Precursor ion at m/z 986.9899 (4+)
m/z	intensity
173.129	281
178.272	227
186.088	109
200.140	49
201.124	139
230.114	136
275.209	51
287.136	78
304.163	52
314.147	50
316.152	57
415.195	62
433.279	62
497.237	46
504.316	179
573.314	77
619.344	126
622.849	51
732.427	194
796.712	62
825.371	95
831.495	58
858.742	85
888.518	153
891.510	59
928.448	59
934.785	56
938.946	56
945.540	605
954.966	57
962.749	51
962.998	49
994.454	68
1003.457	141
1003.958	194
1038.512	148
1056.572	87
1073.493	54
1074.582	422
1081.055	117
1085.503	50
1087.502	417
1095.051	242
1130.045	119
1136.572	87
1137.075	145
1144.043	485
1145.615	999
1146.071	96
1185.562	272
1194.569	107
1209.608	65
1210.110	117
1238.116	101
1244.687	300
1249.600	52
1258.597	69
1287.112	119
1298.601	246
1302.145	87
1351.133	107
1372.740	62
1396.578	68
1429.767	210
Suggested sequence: SLDGAAAVDSADRS[Phospho]PRPTSAPAITQGQVAEGGVLDASAKK
Reliability: more likely than not
Runners-up: SLDGAAAVDS[Phospho]ADRSPRPTSAPAITQGQVAEGGVLDASAKK (less likely)
Precursor neutral mass: 3943.930 Da
Peak annotations, assuming the first:
- 173.129: a(2)+
- 186.088: QG internal
- 200.140: AK internal
- 201.124: b(2)+
- 230.114: TQ internal
- 275.209: y(2)+
- 287.136: TQG internal
- 314.147: QGQ internal
- 316.152: b(3)+
- 415.195: TQGQ internal
- 433.279: y(4)+
- 497.237: b(6)-H2O+
- 504.316: y(5)+
- 573.314: y(12)++
- 619.344: y(6)+
- 622.849: y(13)++
- 732.427: y(7)+
- 796.712: b(24)+++
- 825.371: b(16)++
- 831.495: y(8)+
- 888.518: y(9)+
- 945.540: y(10)+
- 994.454: b(20)-H2O++
- 1003.457: b(20)++
- 1003.958: b(20)++ iso1
- 1038.512: b(22)-H3PO4++
- 1056.572: y(11)-H2O+
- 1074.582: y(11)+
- 1087.502: b(22)++
- 1095.051: b(23)-H3PO4++
- 1144.043: b(23)++
- 1145.615: y(12)+
- 1185.562: b(24)-H2O++
- 1194.569: b(24)++
- 1209.608: b(25)-H3PO4++
- 1210.110: b(25)-H3PO4++ iso1
- 1238.116: b(26)-H3PO4++
- 1244.687: y(13)+
- 1249.600: b(25)-H2O++
- 1258.597: b(25)++
- 1287.112: b(26)++
- 1298.601: b(14)-H3PO4+
- 1302.145: b(27)-H3PO4++
- 1351.133: b(27)++
- 1372.740: y(14)+
- 1396.578: b(14)+
- 1429.767: y(15)+

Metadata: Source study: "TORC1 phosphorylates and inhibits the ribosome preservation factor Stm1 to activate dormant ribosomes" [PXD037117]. Organisms in this study: Saccharomyces cerevisiae and Homo sapiens. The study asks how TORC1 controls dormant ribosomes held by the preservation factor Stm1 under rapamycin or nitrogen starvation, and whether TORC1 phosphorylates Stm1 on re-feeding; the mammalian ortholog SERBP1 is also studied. Sample details: extract: phosphopeptides (Fe(III)-IMAC enrichment). The spectra were recorded on Orbitrap Fusion Lumos.